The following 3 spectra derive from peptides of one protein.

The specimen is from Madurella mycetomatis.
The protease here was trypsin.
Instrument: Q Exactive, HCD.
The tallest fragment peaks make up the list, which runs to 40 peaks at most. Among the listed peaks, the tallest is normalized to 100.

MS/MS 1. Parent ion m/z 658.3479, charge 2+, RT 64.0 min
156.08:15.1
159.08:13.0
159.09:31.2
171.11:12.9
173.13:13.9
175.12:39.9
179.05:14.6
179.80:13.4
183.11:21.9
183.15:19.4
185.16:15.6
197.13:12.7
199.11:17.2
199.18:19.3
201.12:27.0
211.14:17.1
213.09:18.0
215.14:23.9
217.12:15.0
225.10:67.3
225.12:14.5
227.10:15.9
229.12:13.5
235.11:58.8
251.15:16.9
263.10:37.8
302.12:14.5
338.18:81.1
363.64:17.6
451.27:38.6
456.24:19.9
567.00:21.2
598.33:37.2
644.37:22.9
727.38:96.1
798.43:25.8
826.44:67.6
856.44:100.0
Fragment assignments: 225.10 is b2, 338.18 is b3, 451.27 is b4, 598.33 is b5, 727.38 is b6, 826.44 is b7, 171.11 is y2-H2O
Top candidate: SHLLFEVATEVA, very strong, 99%

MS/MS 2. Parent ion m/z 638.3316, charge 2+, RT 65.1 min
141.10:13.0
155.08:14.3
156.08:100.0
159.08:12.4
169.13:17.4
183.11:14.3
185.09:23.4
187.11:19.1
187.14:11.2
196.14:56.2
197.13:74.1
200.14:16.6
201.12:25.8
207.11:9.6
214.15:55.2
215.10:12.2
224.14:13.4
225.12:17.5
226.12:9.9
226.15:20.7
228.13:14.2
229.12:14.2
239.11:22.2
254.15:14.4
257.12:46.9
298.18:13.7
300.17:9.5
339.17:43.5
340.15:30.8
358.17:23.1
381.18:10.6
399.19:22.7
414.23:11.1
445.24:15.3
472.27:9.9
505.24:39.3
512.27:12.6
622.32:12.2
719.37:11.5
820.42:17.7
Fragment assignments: 156.08 is y1, 257.12 is y2, 358.17 is y3, 505.24 is y4, 719.37 is y6, 820.42 is y7, 239.11 is y2-H2O, 224.14 is b2-H2O, 225.12 is b2-NH3, 339.17 is b3-H2O, 340.15 is b3-NH3, 214.15 is a2, 183.11 is internal VT-H2O, 187.11 is internal DV-CO, 201.12 is internal VT, 215.10 is internal DV, 229.12 is internal ID
Top candidate: QIDVTTIFTTH, very strong, 99%

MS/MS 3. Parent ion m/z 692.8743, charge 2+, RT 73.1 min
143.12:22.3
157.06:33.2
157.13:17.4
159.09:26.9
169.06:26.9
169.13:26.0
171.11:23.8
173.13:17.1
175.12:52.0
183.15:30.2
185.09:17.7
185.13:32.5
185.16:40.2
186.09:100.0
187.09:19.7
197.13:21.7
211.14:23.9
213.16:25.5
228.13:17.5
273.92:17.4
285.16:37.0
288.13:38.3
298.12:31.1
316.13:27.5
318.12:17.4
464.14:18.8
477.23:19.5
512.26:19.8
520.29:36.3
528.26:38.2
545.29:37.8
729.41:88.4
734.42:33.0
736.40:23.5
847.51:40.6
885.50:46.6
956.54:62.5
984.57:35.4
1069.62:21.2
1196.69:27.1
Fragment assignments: 175.12 is y1, 545.29 is y4, 729.41 is y6, 885.50 is y8, 956.54 is y9, 1069.62 is y10, 316.13 is b2, 318.12 is y2-NH3, 528.26 is y4-NH3, 298.12 is b2-H2O, 288.13 is a2, 228.13 is internal AGV, 159.09 is imm W
Top candidate: EWLAGVALPLC(+57.02)R, very strong, 99%

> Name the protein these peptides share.
Glycogen [starch] synthase (MMYC01_201455, A0A175WCW0).

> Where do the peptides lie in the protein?
SHLLFEVATEVA (15-26), EWLAGVALPLCR (169-180), QIDVTTIFTTH (183-193).

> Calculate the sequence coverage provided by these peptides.
35 of 705 residues; coverage 5%.